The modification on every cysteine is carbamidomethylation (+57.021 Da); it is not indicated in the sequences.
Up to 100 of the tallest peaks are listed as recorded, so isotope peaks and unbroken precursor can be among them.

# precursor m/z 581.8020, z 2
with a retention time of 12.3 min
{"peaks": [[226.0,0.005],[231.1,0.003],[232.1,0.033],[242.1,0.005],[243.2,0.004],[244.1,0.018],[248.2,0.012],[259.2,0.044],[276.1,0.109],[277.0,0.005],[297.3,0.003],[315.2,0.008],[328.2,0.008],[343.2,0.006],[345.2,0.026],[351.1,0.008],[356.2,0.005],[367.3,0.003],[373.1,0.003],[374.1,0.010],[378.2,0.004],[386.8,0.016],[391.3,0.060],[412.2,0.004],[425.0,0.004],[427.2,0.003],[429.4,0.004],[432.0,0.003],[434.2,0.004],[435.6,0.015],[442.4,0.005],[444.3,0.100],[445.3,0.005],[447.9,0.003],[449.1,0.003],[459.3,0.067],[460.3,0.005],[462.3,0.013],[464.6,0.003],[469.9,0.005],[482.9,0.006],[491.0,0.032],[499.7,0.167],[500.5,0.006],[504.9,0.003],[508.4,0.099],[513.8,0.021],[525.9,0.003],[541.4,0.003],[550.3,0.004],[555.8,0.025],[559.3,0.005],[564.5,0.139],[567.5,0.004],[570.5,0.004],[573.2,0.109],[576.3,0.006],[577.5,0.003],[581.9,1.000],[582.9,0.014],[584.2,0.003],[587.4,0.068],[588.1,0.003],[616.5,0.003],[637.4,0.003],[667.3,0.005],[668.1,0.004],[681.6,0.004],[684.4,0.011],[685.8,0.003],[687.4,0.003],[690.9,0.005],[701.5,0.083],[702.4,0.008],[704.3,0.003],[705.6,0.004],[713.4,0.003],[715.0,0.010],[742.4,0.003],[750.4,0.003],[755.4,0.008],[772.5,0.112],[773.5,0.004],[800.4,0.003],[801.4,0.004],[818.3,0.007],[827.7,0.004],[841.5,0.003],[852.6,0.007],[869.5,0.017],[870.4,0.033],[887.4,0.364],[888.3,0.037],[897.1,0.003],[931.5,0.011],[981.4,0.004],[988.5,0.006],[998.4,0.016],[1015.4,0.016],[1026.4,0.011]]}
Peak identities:
m/z 232.1: y2
m/z 345.2: y3
m/z 459.3: y4
m/z 587.4: y5
m/z 701.5: y6
m/z 351.1: y6++
m/z 772.5: y7
m/z 386.8: y7++
m/z 887.4: y8
m/z 1015.4: y9
m/z 508.4: y9++
m/z 276.1: b2
m/z 391.3: b3
m/z 462.3: b4
m/z 931.5: b8
m/z 328.2: y3-NH3
m/z 684.4: y6-NH3
m/z 755.4: y7-NH3
m/z 869.5: y8-H2O
m/z 870.4: y8-NH3
m/z 259.2: b2-NH3
m/z 374.1: b3-NH3
m/z 248.2: a2
m/z 444.3: y8++ or b4-H2O
m/z 573.2: p-H2O++
m/z 460.3: y4 isotope
m/z 702.4: y6 isotope
m/z 773.5: y7 isotope
m/z 888.3: y8 isotope
Match: FQDANKNLGR (prob. 0.99)
Modified residues: none; Calculated mass: 1161.5891 Da; Precursor mass error: +0.3 ppm; Matched intensity: 47%; Cleavages seen: 8 of 9

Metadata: Taxonomy: Caenorhabditis elegans. Young adult worms homogenized in NP-40 lysis buffer, Benzonase-treated; insoluble pellet washed, amyloids recovered in water washes and salted out with 200 mM NaCl; trypsin and chymotrypsin digestion; Orbitrap Fusion Lumos LC-MS/MS. Sample conditions: strain: N2; genotype: wild type; material: whole worms; time: young adult; extract: amyloid enrichment (water-recovered, NaCl-precipitated insoluble fraction). Proteins were digested with trypsin. Instrument: Orbitrap Fusion Lumos (fragmentation by HCD). Low-resolution MS/MS; allow 0.5 m/z on fragment masses.